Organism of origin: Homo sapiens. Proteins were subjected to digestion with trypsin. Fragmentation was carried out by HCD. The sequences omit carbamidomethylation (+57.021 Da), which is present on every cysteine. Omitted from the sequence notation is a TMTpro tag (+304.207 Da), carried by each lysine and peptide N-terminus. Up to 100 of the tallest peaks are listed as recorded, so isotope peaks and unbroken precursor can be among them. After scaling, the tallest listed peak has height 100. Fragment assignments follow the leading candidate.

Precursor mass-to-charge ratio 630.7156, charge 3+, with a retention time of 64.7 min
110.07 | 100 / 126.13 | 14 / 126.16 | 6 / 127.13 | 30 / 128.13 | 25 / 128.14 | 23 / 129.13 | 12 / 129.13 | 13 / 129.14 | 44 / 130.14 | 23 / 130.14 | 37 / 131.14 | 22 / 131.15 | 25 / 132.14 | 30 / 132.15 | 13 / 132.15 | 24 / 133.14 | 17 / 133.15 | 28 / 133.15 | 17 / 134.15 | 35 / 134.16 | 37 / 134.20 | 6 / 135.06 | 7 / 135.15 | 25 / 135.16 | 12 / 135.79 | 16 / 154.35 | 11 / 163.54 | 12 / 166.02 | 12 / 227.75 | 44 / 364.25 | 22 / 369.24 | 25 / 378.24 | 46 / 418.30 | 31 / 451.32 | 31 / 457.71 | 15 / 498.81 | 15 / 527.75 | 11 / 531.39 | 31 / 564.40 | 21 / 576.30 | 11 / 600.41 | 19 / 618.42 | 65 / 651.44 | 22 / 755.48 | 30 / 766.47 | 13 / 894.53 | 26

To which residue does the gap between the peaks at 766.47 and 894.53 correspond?
The peaks are 128.06 apart, matching glutamine (Q) with residue mass 128.06.

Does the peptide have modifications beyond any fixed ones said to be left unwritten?
No modification to report.

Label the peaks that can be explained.
110.07: Imm-H
618.42: b3+
378.24: b4++
129.14: tag reporter
134.16: tag reporter
130.14: tag reporter
134.15: tag reporter
531.39: b2+
451.32: y1+
418.30: b1+
755.48: b4+
132.14: tag reporter
127.13: tag reporter
133.15: tag reporter
894.53: y5+
131.15: tag reporter
128.13: tag reporter
369.24: b4-H2O++
135.15: tag reporter
132.15: tag reporter
130.14: tag reporter
128.14: tag reporter
651.44: y3+
131.14: tag reporter
564.40: y2+
600.41: b3-H2O+
133.15: tag reporter
133.14: tag reporter
498.81: b6++
126.13: tag reporter
766.47: y4+
132.15: tag reporter
129.13: tag reporter
129.13: tag reporter
135.16: tag reporter

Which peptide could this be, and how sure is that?
ILSHLQQDSLK - confident

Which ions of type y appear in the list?
y1, y2, y3, y4 and y5.

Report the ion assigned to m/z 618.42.
You are looking at b3+ at m/z 618.42, which corresponds to the first 3 residues (ILS), charge 1+.